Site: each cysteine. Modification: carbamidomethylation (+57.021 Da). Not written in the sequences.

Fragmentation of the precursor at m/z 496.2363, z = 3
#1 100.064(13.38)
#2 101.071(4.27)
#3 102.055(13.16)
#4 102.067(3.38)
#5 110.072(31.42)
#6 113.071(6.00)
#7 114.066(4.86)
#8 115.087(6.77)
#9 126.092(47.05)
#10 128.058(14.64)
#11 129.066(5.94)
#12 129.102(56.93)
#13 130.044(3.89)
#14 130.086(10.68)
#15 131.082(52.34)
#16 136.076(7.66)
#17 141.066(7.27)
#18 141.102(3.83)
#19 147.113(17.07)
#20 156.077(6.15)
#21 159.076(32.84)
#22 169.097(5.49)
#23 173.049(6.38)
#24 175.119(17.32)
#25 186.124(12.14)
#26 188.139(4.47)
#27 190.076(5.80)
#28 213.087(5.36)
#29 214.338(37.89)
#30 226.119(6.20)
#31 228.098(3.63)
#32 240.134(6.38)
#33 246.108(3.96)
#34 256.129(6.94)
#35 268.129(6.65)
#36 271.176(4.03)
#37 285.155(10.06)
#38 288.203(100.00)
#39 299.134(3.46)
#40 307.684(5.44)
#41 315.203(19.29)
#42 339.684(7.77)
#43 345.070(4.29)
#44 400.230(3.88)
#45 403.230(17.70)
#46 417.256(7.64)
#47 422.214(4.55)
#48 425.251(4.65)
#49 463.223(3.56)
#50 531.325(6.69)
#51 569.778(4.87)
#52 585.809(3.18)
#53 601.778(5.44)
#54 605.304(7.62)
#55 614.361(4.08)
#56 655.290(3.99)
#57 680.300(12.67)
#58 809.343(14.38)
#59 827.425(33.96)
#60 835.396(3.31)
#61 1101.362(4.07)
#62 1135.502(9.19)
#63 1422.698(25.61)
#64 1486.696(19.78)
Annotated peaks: -
ID: no peptide assigned
Observed mass: 1485.687 Da

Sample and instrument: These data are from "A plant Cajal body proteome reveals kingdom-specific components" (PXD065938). Source organism: Nicotiana benthamiana. The proteins were cleaved with trypsin. Multiply charged fragments may be listed at their singly charged m/z, since the data were charge-deconvoluted.